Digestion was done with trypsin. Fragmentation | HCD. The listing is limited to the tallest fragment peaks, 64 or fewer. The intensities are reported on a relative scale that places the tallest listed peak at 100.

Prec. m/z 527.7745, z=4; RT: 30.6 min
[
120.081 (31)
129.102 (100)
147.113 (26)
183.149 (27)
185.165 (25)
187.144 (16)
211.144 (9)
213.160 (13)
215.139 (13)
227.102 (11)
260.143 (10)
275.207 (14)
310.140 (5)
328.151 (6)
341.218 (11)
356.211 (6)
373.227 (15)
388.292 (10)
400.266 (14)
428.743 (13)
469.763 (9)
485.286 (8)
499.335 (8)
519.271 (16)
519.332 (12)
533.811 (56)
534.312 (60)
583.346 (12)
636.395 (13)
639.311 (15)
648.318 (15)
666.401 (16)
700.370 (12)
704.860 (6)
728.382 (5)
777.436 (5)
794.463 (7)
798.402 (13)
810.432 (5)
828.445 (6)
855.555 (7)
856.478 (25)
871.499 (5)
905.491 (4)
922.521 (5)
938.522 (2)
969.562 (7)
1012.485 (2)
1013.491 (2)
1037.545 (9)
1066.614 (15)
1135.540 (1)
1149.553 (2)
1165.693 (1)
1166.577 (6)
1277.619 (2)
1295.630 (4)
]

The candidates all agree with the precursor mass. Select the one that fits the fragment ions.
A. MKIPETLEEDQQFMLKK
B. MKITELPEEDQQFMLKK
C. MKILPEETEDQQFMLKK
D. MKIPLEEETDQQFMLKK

Option: A; peptide: MKIPETLEEDQQFMLKK.

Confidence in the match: firm, 99%
Ion assignments:
129.102: y1-H2O
120.081: imm F
147.113: y1
519.271: y8²⁺
666.401: y5
639.311: y10-H2O²⁺
648.318: y10²⁺
373.227: b3
275.207: y2
700.370: b6
519.332: y4
388.292: y3
260.143: b2
1037.545: y8
794.463: y6
704.860: y11²⁺
1166.577: y9
328.151: int(PET)
310.140: int(PET-H2O)
922.521: y7
777.436: y6-NH3
905.491: y7-NH3
1295.630: y10
1277.619: y10-H2O
1149.553: y9-NH3